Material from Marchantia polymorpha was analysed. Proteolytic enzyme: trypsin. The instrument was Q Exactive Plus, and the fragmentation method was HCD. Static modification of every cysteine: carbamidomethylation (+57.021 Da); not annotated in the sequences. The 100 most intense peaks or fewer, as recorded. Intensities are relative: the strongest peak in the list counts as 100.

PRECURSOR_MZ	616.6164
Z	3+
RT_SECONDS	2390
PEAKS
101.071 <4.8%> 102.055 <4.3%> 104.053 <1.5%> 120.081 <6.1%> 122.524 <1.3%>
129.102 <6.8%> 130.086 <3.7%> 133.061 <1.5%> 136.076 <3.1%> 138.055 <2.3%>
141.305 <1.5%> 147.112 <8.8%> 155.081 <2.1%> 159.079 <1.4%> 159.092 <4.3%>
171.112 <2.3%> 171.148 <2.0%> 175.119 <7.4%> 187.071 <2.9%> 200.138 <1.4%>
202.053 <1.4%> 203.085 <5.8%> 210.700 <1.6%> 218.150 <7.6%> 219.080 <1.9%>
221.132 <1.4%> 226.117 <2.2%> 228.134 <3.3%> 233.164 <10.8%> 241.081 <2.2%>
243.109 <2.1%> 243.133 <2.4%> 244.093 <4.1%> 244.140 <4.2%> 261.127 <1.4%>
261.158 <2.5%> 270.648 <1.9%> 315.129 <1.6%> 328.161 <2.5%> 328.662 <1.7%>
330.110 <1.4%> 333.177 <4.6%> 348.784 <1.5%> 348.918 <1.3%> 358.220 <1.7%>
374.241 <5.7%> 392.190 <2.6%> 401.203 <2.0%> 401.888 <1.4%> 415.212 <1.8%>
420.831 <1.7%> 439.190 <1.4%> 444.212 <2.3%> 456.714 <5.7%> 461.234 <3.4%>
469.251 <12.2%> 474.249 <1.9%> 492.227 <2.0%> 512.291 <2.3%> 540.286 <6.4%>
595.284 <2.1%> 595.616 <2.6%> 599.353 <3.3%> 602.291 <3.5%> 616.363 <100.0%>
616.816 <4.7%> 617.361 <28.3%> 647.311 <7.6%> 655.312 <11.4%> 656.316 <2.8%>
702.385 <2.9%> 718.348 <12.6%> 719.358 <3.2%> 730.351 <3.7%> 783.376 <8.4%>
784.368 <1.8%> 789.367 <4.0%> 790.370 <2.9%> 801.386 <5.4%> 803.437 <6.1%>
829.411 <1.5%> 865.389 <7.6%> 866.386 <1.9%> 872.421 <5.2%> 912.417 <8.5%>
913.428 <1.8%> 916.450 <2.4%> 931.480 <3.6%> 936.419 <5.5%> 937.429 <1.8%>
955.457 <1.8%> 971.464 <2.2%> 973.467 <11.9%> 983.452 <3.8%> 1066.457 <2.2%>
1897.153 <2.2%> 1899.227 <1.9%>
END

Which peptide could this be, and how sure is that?
RSPQADQEAM[Oxidation]AWQDAK, probability 99%

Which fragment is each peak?
- 718.348: y6+
- 469.251: b4+
- 655.312: b6+
- 147.112: y1+
- 912.417: b8+
- 783.376: b7+
- 218.150: y2+
- 647.311: y5+
- 865.389: y7+
- 129.102: y1-H2O+
- 540.286: b5+
- 456.714: b8++
- 936.419: y8+
- 801.386: y7-CH4SO+
- 872.421: y8-CH4SO+
- 101.071: imm(Q)
- 333.177: y3+
- 159.092: imm(W)
- 102.055: imm(E)
- 244.140: b2+
- 244.093: internal DQ
- 983.452: b9+
- 130.086: y1-NH3+
- 461.234: y4+
- 187.071: internal AD
- 656.316: b6+ isotope
- 595.616: precursor-CH4SO+++ isotope
- 392.190: b7++
- 328.161: b6++
- 444.212: y4-NH3+
- 512.291: a5+
- 226.117: internal PQ
- 595.284: precursor-CH4SO+++
- 492.227: b9++
- 219.080: internal AM[Oxidation]
- 866.386: y7+ isotope
- 270.648: b5++
- 937.429: y8+ isotope
- 913.428: b8+ isotope
- 955.457: a9+
- 328.662: b6++ isotope
- 315.129: internal QAD
- 104.053: imm(M)
- 200.138: y2-H2O+
Likely also present: MAVQTAQTGGLR [z=2] - y1+ 175.119, b2+ 203.085, b6+ 602.291, y7+ 702.385, b7+ 730.351, y8+ 803.437